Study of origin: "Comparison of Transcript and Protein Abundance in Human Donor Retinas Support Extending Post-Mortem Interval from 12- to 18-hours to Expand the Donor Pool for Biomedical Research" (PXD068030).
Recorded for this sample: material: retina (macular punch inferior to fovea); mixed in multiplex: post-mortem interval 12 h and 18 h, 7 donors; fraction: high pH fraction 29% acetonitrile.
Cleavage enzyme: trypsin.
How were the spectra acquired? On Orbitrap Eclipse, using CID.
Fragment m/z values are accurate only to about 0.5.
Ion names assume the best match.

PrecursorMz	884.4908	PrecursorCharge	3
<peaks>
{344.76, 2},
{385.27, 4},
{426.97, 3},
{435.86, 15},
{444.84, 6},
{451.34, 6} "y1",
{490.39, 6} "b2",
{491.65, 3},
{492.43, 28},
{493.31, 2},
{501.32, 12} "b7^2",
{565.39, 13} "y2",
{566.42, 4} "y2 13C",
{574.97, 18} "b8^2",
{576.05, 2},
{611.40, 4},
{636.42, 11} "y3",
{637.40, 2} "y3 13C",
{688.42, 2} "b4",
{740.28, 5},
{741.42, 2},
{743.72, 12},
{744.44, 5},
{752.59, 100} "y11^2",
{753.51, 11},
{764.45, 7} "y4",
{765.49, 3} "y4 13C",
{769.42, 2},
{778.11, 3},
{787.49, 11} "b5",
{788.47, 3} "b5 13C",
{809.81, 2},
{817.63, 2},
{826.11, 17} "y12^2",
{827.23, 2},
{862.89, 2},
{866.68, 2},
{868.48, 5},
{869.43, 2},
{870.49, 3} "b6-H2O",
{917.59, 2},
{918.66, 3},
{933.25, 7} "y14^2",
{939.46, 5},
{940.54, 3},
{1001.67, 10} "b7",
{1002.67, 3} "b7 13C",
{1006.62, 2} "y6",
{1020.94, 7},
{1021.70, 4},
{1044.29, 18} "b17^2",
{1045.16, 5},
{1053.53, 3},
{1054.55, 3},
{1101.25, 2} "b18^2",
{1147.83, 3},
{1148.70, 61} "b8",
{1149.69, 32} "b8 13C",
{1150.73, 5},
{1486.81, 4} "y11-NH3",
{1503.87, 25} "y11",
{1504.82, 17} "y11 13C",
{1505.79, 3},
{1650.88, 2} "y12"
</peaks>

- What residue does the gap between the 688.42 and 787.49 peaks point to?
  It works out to 99.07, which fits valine (V) (residue mass 99.07).

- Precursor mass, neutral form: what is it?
  The m/z less the proton mass (1.00728), all multiplied by 3, is 2650.451 Da.

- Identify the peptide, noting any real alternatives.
  (tmtpro)-ANPTVTLFPPSSEELQANK(tmtpro)
Confidence in the match: 0.99
Runners-up: none

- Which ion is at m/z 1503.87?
  m/z 1503.87 is due to y11, that is, the last 11 residues (PPSSEELQANK), charge 1+.